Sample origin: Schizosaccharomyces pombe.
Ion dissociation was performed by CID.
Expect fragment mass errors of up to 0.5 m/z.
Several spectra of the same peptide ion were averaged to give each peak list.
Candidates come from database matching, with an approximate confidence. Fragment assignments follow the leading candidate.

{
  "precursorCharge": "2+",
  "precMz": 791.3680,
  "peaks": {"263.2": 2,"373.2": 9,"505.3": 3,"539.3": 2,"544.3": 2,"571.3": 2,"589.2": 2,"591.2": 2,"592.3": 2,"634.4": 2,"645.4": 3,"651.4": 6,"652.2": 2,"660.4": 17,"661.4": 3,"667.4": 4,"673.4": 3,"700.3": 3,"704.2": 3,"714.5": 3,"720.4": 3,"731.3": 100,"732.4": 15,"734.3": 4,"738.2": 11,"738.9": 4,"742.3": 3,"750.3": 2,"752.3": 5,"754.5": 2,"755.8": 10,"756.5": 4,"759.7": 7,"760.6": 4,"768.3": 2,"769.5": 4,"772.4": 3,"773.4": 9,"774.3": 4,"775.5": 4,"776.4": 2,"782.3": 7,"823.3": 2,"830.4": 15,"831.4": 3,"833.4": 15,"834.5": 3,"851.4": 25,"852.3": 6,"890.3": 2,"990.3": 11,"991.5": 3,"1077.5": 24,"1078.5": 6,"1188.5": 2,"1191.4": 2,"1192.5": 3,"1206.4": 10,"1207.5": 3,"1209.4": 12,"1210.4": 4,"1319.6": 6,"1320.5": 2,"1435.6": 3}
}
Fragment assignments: 731.3 -> y6; 851.4 -> b7; 1077.5 -> y9; 660.4 -> y11^2; 830.4 -> y7; 732.4 -> y6 13C; 833.4 -> b7-18; 1209.4 -> b10; 990.3 -> y8; 1206.4 -> y10; 373.2 -> y3; 782.3 -> precursor-18^2; 1319.6 -> y11; 1078.5 -> y9 13C; 852.3 -> b7 13C; 752.3 -> b6; 734.3 -> b6-18; 1210.4 -> b10 13C; 505.3 -> b4; 1435.6 -> b12; 1207.5 -> y10 13C; 834.5 -> b7-18 13C; 831.4 -> y7 13C; 1192.5 -> b10-17; 592.3 -> b5; 263.2 -> b2; 539.3 -> y9^2; 1320.5 -> y11 13C; 1188.5 -> y10-18; 634.4 -> y5
What it could be:
1. YVLESC(+57.02)VPNM(+15.99)PEK [99%]
Elemental formula: C68H108N16O23S2 | Bond coverage: 9 of 12 | Order taken from the database: Y1-V2, N9-M10, P11-E12